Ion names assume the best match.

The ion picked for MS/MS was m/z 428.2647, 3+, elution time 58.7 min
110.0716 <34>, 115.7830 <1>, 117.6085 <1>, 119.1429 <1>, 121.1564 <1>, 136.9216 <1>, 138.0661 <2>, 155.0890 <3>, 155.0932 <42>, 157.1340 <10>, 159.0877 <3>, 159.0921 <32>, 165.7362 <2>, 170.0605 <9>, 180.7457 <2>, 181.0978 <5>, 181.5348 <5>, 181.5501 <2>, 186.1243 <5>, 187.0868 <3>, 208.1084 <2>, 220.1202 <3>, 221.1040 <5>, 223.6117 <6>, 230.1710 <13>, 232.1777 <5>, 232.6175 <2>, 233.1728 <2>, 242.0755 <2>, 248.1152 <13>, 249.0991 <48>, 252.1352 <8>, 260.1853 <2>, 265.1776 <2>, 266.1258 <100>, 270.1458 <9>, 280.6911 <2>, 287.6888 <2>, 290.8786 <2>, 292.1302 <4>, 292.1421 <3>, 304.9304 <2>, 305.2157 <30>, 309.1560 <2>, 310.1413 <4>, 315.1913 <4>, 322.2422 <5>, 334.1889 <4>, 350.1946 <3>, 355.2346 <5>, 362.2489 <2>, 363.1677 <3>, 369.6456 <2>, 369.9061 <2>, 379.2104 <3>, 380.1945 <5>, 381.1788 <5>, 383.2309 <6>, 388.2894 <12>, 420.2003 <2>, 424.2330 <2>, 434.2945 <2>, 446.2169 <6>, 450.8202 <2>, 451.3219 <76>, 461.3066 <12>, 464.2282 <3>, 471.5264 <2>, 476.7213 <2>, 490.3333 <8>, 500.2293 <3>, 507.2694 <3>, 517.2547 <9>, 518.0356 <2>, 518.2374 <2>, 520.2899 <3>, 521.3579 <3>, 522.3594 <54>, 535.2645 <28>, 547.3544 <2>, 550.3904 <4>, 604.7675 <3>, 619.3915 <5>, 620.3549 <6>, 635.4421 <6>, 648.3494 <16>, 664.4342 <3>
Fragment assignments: y1 +K[TMTpro] = 451.32, y2 +A = 522.36, y3 +I = 635.44, b2 +HQ = 266.13, b4 +PT = 464.23, b4^2+ = 232.62, b5 +A = 535.26, b6 +I = 648.35, y1-NH3 = 434.29, b2-H2O = 248.12, b2-NH3 = 249.10, b4-H2O = 446.22, b4-H2O^2+ = 223.61, b5-H2O = 517.25, b5-NH3 = 518.24, a5 = 507.27, a6 = 620.35, internal-PTA-H2O = 252.14, internal-PTA = 270.15, internal-PTAI = 383.23, immonium H = 110.07, intact tag = 305.22
Best candidate: HQPTAIIAK[TMTpro] (99%)
Modified residues: a TMTpro tag on K9; Calculated monoisotopic mass: 1281.7730 Da; Error: -0.5 ppm; Bonds covered: 6 of 8; Protein: Transketolase (Tkt, P40142); Neutral mass: 1281.772 Da; Stretches of unproven order: H1-Q2, P3-T4

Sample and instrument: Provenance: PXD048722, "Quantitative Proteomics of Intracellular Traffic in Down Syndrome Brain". Material from Mus musculus was analysed. Sample conditions: strain: Ts65Dn x B6C3F1 offspring; material: cerebral cortex synaptic fraction; extract: Triton-insoluble synaptic fraction. Digestion protease: trypsin. The mass spectrometer used for acquisition was Orbitrap Fusion.